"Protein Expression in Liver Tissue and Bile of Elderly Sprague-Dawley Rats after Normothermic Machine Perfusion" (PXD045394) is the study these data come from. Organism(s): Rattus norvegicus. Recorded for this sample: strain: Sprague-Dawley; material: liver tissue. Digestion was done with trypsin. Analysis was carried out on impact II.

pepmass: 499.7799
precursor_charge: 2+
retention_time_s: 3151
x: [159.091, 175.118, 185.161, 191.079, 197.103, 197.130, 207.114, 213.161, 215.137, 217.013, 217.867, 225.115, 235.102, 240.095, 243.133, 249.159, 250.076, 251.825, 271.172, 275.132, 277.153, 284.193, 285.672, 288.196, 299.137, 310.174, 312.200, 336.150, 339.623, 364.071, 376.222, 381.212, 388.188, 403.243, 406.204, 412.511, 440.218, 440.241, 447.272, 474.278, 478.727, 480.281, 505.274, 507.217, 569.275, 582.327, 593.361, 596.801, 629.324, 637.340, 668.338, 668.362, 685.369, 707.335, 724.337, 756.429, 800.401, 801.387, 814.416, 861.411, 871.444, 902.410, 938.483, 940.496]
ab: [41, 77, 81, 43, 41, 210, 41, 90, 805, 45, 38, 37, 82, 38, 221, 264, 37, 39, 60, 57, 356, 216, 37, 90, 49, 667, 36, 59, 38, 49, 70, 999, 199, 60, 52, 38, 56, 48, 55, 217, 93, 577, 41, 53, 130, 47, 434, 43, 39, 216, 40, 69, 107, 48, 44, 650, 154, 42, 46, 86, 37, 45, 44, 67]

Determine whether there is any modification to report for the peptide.
Modifications to report: none.

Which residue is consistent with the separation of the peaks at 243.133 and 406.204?
Gap 163.071: tyrosine (Y), residue mass 163.063.

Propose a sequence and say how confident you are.
ELYLVAYK 0.98

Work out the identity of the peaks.
y2 (310.174); y3 (381.212); y4 (480.281); y5 (593.361); y6 (756.429); b2 (243.133); b3 (406.204); b3-H2O (388.188); a2 (215.137); int. LY-CO (249.159); int. LY (277.153); int. YLV (376.222)
Apparently also in the isolation window: EAYYWLR [z=2] - y1 (175.118); y3 (474.278); y4 (637.340); y5 (800.401); y6 (871.444)